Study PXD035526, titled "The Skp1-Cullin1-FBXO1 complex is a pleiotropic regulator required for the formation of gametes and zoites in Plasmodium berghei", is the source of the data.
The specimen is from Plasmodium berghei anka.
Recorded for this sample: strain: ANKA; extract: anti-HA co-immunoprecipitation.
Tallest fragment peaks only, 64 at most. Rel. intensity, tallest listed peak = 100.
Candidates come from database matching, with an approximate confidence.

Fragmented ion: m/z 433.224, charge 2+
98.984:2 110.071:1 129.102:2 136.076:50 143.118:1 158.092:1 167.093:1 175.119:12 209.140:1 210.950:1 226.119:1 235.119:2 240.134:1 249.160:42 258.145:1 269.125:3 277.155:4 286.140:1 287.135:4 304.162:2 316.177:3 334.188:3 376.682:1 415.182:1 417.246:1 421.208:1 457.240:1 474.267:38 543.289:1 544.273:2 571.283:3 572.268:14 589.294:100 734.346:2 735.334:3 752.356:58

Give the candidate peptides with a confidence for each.
IYN(deam)GIER
Confidence: near certain

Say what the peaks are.
136.076 imm Y, 158.092 y1-NH3, 175.119 y1, 249.160 a2, 277.155 b2, 286.140 int N(deam)GI, 287.135 y2-NH3, 304.162 y2, 376.682 y6^2+, 415.182 int N(deam)GIE, 417.246 y3, 457.240 y4-NH3, 474.267 y4, 544.273 b5-H2O, 571.283 y5-H2O, 572.268 y5-NH3, 589.294 y5, 734.346 y6-H2O, 735.334 y6-NH3, 752.356 y6

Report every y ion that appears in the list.
y1, y2, y3, y4, y5 and y6.

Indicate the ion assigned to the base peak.
That's y5 at m/z 589.294, in other words the last 5 residues (NGIER), charge 1+.

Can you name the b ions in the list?
b2.

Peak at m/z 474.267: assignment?
The identity of the m/z 474.267 peak is y4: the last 4 residues (GIER), charge 1+.